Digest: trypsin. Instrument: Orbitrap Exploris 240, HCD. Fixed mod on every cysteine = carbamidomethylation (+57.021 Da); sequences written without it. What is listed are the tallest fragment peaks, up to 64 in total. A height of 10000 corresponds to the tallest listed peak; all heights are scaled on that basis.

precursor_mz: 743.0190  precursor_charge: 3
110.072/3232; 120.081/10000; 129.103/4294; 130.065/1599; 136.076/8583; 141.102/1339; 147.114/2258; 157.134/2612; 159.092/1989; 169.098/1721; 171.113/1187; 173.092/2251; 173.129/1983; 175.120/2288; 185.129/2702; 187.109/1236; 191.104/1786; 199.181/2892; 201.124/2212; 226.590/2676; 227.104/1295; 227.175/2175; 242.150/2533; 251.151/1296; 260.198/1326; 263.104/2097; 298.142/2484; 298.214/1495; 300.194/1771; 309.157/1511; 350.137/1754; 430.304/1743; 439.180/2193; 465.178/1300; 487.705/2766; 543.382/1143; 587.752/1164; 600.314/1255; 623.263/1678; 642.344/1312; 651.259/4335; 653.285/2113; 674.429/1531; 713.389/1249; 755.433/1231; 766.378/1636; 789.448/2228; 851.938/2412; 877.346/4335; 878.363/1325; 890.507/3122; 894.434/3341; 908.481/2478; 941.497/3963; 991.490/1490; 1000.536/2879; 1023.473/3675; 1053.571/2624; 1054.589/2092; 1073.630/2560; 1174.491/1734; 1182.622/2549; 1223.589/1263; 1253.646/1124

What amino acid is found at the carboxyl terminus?
Lysine (K)

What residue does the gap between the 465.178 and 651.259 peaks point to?
Taking the difference yields 186.081, in agreement with tryptophan (W), residue mass 186.079.

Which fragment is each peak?
147.11 is y1 +K, 260.20 is y2 +L, 430.30 is y4 +GL, 543.38 is y5 +I, 674.43 is y6 +M, 789.45 is y7 +D, 890.51 is y8 +T, 1053.57 is y9 +Y, 1182.62 is y10 +E, 1253.65 is y11 +A, 465.18 is b4, 651.26 is b5 +W, 877.35 is b7 +PE, 439.18 is b7++, 487.71 is b8++ +P, 1174.49 is b10 +AE, 587.75 is b10++, 129.10 is y1-H2O, 623.26 is a5, 298.14 is int(EPA), 110.07 is H immonium, 136.08 is Y immonium, 159.09 is W immonium

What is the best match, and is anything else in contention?
PDDHWPEPAEYTDMIGLLK, confident

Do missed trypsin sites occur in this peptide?
No site was missed.

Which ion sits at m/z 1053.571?
Assignment for m/z 1053.571: y9, i.e. the last 9 residues (YTDMIGLLK), charge 1+.